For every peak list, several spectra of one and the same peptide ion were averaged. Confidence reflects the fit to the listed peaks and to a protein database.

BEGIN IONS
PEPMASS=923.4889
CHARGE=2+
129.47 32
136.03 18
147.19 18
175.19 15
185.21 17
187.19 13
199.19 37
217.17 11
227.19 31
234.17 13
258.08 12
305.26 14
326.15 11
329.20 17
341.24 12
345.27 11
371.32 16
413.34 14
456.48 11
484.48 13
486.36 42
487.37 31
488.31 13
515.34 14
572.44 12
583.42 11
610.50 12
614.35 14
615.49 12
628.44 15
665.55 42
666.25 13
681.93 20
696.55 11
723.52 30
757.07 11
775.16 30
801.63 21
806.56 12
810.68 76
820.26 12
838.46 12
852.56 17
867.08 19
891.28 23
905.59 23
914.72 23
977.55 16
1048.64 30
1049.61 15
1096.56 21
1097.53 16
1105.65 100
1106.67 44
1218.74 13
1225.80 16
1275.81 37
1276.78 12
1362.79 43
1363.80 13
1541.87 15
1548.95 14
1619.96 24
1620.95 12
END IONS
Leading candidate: LLAGESGIGPIDRFDASK
Confidence: confident, 99%
Alternative assignments: none in contention
PTMs: none
Elemental formula: C81H132N22O27
Monoisotopic mass: 1844.9632 Da
Matched intensity: 56%
Order not shown by the fragments: G4-E5, P10-I11, D12-D15
Explained peaks:
- y1, 147.19
- a2, 199.19
- y2-NH3, 217.17
- b2, 227.19
- y2, 234.17
- y3, 305.26
- b5, 484.48
- b7, 628.44
- y13++, 681.93
- b8-H2O or y6, 723.52
- y15++, 775.16
- y16-H2O++, 801.63
- y16++, 810.68
- y7, 838.46
- y17++, 867.08
- precursor-H2O++, 914.72
- y9, 1048.64
- y9 iso1, 1049.61
- y10, 1105.65
- y10 iso1, 1106.67
- y11, 1218.74
- y12, 1275.81
- y12 iso1, 1276.78
- y13, 1362.79
- y13 iso1, 1363.80
- b15, 1541.87
- y15, 1548.95
- y16, 1619.96
- y16 iso1, 1620.95

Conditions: Source organism: Zea mays. Fragmented by HCD. Low-resolution MS/MS; allow 0.5 m/z on fragment masses.